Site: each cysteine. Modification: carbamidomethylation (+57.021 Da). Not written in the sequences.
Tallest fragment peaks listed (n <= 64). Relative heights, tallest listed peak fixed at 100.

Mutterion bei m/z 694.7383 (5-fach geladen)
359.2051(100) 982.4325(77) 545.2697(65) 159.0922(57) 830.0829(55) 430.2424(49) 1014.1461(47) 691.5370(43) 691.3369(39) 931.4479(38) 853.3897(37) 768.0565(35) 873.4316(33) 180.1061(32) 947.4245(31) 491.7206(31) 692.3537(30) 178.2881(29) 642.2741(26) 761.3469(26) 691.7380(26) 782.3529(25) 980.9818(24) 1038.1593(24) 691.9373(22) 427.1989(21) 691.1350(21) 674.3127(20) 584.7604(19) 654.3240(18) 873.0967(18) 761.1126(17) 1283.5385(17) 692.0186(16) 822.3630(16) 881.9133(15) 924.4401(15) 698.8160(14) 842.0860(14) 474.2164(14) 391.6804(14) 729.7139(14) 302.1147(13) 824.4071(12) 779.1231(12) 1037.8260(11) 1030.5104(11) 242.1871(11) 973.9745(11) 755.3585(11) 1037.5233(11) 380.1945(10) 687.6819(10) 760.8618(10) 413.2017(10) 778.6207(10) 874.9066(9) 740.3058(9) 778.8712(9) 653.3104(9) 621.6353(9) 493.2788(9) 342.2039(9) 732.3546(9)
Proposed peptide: LEHLCEAEWDLLVVDE[Methyl]AHHLVWSEDAPSR, probability 75%
Precursor neutral mass: 3468.655 Da
Peak assignments: 359.2051: y3; 180.1061: y3^2+; 430.2424: y4; 545.2697: y5; 674.3127: y6; 761.3469: y7; 947.4245: y8; 474.2164: y8^2+; 824.4071: y14^2+; 881.9133: y15^2+; 931.4479: y16^2+; 980.9818: y17^2+; 654.3240: y17^3+; 1037.5233: y18^2+; 692.0186: y18^3+; 729.7139: y19^3+; 768.0565: y20^3+; 830.0829: y21^3+; 873.0967: y22^3+; 380.1945: b3; 493.2788: b4; 653.3104: b5; 782.3529: b6; 391.6804: b6^2+; 853.3897: b7; 427.1989: b7^2+; 982.4325: b8; 491.7206: b8^2+; 584.7604: b9^2+; 1283.5385: b10; 642.2741: b10^2+; 698.8160: b11^2+; 755.3585: b12^2+; 1014.1461: b25^3+; 1037.8260: b26^3+; 691.1350: p-H2O^5+; 691.3369: p-NH3^5+; 302.1147: internal WD; 342.2039: internal DLL; 159.0922: immonium W; 691.5370: p-NH3^5+ isotope; 691.7380: p-NH3^5+ 2nd isotope; 691.9373: p-NH3^5+ 3rd isotope; 692.3537: y18^3+ isotope; 873.4316: y22^3+ isotope; 1038.1593: b26^3+ isotope

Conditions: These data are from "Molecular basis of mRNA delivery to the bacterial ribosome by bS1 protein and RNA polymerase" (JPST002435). Sample species: Escherichia coli. Experimental condition: fraction: peptide SEC fraction 6. The digesting enzyme was trypsin. Note that the data were acquired on Orbitrap Fusion Lumos with HCD fragmentation.